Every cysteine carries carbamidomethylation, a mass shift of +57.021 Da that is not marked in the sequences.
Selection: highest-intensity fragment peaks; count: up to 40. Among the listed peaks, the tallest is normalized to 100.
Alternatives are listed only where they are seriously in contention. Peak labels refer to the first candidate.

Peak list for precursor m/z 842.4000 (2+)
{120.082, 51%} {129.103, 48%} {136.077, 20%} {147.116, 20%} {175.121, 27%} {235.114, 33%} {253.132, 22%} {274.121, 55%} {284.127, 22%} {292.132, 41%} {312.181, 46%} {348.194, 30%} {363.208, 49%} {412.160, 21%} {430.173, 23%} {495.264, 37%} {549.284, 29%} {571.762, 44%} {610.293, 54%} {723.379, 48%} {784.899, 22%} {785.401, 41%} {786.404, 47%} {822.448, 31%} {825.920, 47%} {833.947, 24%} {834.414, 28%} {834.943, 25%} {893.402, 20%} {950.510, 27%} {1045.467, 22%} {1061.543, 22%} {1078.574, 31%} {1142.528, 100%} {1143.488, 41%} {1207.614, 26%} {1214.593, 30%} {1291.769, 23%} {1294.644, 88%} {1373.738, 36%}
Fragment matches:
175.121 y1+ +R
549.284 y5+
1214.593 y10+
284.127 b3+ +DPA
136.077 Imm-Y
Best hit: DPAWDWQHVGPGYR
Est. probability: 75%
Other candidates: something unlisted (25%)
Observed mass: 1682.785 Da

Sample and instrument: The sample originates from Homo sapiens. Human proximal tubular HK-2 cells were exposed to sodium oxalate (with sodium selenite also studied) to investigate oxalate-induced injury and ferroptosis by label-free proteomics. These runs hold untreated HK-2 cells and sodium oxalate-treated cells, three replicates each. Protease for the digest: trypsin. Fragmentation by HCD; spectra measured on Q Exactive.